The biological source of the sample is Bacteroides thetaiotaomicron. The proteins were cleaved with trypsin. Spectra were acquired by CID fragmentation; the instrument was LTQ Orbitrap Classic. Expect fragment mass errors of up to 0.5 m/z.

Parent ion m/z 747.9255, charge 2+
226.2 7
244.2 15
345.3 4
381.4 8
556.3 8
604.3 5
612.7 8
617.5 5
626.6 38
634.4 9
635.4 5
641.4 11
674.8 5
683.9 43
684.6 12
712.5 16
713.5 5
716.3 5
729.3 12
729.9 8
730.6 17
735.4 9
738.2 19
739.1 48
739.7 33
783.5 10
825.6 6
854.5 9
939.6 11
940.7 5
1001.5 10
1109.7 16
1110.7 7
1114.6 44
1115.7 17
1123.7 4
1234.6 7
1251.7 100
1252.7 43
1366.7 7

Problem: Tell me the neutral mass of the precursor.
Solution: With 1.00728 as the proton mass, (m/z − 1.00728) × 2 = 1493.836 Da.

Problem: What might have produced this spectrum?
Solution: KGAEGLNIAFLHPK
P(correct): 99%

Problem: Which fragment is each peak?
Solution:
- y2, 244.2
- y3, 381.4
- y5, 641.4
- y6, 712.5
- y7, 825.6
- y8, 939.6
- y10, 1109.7
- y13, 1366.7
- y13^2+, 683.9
- b6, 556.3
- b8, 783.5
- b9, 854.5
- b10, 1001.5
- b11, 1114.6
- b12, 1251.7
- b12^2+, 626.6
- y2-H2O, 226.2
- b12-NH3, 1234.6
- p-H2O^2+, 739.1
- y6 isotope, 713.5
- y8 isotope, 940.7
- y10 isotope, 1110.7
- b11 isotope, 1115.7
- b12 isotope, 1252.7

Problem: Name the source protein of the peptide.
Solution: Lactoylglutathione lyase and-like protein (mce, A0A0P0ES94), residues 109 to 122.

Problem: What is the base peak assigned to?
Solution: Ion b12 is the peak at m/z 1251.7: the first 12 residues (KGAEGLNIAFLH), charge 1+.

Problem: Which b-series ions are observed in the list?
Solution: b6, b8, b9, b10, b11 and b12.

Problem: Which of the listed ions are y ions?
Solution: y2, y3, y5, y6, y7, y8, y10 and y13.